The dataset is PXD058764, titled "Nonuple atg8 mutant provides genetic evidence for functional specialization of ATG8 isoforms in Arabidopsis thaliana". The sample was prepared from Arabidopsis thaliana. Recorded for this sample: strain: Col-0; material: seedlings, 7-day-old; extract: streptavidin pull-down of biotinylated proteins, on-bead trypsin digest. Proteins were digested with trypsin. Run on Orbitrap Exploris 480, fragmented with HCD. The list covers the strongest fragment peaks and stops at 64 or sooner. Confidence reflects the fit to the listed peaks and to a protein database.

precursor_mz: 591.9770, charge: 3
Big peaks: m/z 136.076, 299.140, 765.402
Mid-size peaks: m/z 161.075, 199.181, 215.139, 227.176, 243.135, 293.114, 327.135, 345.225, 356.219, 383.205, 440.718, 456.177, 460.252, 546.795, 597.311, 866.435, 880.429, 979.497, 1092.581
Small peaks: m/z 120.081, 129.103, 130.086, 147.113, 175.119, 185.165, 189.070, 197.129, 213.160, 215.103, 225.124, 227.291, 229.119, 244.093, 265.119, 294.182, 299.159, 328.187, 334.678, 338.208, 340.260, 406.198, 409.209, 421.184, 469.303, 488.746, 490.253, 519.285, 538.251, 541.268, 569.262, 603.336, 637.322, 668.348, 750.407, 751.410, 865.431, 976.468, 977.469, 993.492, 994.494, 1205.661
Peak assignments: Imm-Y 136.076, y1 175.119, int(LV-CO) 185.165, int(II-CO) 199.181, int(LV) 213.160, int(VD) 215.103, int(EI-CO) 215.139, int(EI-H2O) 225.124, int(II) 227.176, int(EI) 243.135, int(YE-CO) 265.119, int(YE) 293.114, a2 299.140, y5++ 299.159, b2 327.135, int(LVD) 328.187, y6++ 334.678, int(EII-H2O) 338.208, int(IIL) 340.260, y3 345.225, int(EII) 356.219, y7++ 383.205, int(YEI) 406.198, int(DPAH) 421.184, y8++ 440.718, b3 456.177, y4 460.252, int(EIIL) 469.303, y9++ 490.253, int(YEII) 519.285, a4 541.268, y10++ 546.795, b4 569.262, y5 597.311, y11++ 603.336, y6 668.348, y7 765.402, y8 880.429, y9 979.497, y10 1092.581, y11 1205.661
Match: YYEIILVDPAHN(deam)AVR
Match confidence: 0.99
Molecular formula: C82H124N20O24
Mass error: -0.3 ppm
Matched intensity: 84%
Cleavages seen: 12 of 14
Precursor neutral mass: 1772.909 Da